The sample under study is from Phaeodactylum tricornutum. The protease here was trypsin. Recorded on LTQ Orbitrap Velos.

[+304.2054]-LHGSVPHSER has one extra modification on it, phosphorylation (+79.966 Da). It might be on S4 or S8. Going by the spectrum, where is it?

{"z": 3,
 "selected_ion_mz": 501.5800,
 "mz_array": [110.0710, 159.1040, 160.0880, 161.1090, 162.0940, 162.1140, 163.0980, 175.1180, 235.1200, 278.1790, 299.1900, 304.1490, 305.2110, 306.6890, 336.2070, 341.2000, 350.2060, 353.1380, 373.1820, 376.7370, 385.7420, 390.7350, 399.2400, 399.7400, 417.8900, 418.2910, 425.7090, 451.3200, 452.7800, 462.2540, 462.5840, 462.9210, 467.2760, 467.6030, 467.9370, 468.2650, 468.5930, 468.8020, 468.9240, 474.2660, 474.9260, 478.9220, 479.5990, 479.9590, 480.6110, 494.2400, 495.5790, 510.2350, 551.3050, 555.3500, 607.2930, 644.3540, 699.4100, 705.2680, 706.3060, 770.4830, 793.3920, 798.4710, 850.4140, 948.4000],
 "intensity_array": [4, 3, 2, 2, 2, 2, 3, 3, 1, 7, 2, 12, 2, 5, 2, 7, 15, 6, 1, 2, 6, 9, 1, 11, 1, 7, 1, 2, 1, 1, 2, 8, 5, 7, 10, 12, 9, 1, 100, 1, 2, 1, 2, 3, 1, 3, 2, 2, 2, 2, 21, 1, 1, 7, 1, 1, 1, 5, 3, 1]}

Position of the modification: S8. Written out: [+304.2054]-LHGSVPHS[+79.9663]ER. S8 accounts for b4²⁺ at 350.2060, b5²⁺ at 399.7400 and y5 at 705.2680, which S4 cannot do.

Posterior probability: 0.90
Peak identities: 110.07: Imm-H; 175.12: y1; 278.18: b2²⁺; 304.15: y5-H3PO4²⁺; 305.21: whole tag; 306.69: b3²⁺; 341.20: b4-H2O²⁺; 350.21: b4²⁺; 353.14: y5²⁺; 373.18: y3-H3PO4; 390.74: b5-H2O²⁺; 399.74: b5²⁺; 418.29: b1; 425.71: y8-H3PO4²⁺; 468.92: p-H3PO4³⁺; 494.24: y9-H3PO4²⁺; 495.58: p-H2O³⁺; 510.24: y4-H3PO4; 551.31: b8-H3PO4²⁺; 555.35: b2; 607.29: y5-H3PO4; 699.41: b4; 705.27: y5; 770.48: a5; 793.39: y7-H3PO4; 798.47: b5; 850.41: y8-H3PO4; 948.40: y8